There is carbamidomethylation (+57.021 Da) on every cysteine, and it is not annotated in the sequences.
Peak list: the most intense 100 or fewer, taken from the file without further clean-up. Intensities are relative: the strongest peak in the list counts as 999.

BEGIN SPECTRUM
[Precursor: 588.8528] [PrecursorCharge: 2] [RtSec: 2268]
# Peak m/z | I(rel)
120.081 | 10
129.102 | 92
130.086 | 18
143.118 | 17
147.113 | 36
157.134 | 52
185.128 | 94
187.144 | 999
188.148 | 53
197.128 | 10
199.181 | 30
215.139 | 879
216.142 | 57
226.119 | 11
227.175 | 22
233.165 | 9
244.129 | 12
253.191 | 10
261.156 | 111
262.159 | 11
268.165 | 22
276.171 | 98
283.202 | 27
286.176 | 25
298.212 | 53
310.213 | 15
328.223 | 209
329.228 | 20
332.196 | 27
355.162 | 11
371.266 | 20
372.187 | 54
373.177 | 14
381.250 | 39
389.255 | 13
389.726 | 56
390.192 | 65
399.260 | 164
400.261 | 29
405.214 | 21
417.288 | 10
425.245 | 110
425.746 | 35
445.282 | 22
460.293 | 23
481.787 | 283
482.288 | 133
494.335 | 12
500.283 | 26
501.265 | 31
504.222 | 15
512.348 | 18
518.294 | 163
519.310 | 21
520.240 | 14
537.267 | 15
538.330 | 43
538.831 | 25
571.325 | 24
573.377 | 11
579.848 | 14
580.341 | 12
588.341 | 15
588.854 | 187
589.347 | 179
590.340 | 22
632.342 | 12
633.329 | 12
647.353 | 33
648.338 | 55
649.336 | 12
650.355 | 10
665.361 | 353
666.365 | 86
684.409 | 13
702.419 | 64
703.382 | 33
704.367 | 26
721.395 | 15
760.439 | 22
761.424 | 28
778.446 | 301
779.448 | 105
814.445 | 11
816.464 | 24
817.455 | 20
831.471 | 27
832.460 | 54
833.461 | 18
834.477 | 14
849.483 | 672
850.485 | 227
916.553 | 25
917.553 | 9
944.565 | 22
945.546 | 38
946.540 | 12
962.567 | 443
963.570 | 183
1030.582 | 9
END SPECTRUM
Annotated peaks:
- y1, 147.113
- y2, 261.156
- y4, 518.294
- y5, 665.361
- y6, 778.446
- y6++, 389.726
- y7, 849.483
- y7++, 425.245
- y8, 962.567
- y8++, 481.787
- y9++, 538.330
- b2, 215.139
- b3, 328.223
- b4, 399.260
- b5, 512.348
- b8, 916.553
- y1-H2O, 129.102
- y1-NH3, 130.086
- y2-NH3, 244.129
- y3-H2O, 372.187
- y4-H2O, 500.283
- y4-NH3, 501.265
- y5-H2O, 647.353
- y5-NH3, 648.338
- y6-H2O, 760.439
- y6-NH3, 761.424
- y7-H2O, 831.471
- y7-NH3, 832.460
- y8-H2O, 944.565
- y8-NH3, 945.546
- b2-H2O, 197.128
- b3-H2O, 310.213
- b4-H2O, 381.250
- b5-H2O, 494.335
- a2, 187.144
- a4, 371.266
- p-H2O++, 579.848
- p-NH3++, 580.341
- p++, 588.854
- int(IA-CO), 157.134
- int(IA), 185.128
- int(LI-CO), 199.181
- int(LI), 227.175
- int(FK), 276.171
- int(LIA), 298.212
- int(AIF), 332.196
- int(IFK), 389.255
- int(FKE), 405.214
- int(IAIF), 445.282
- int(AIFK), 460.293
- immonium F, 120.081
- a2 isotope, 188.148
- b2 isotope, 216.142
- y2 isotope, 262.159
- b3 isotope, 329.228
- b4 isotope, 400.261
- y7++ isotope, 425.746
- y8++ isotope, 482.288
- y9++ isotope, 538.831
- y5-NH3 isotope, 649.336
- y5 isotope, 666.365
- y6 isotope, 779.448
- y7-NH3 isotope, 833.461
- y7 isotope, 850.485
- b8 isotope, 917.553
- y8 isotope, 963.570
Hits: {"TLIAIFKENK": "99%"}
Chemical formula: C55H93N13O15
Mass error: -0.3 ppm
Matched intensity: 90%
Order not fixed by the main ion series: K7-E8

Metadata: Experimental condition: run type: standard. Peptide fragmentation: HCD. Origin: chemical peptide synthesis.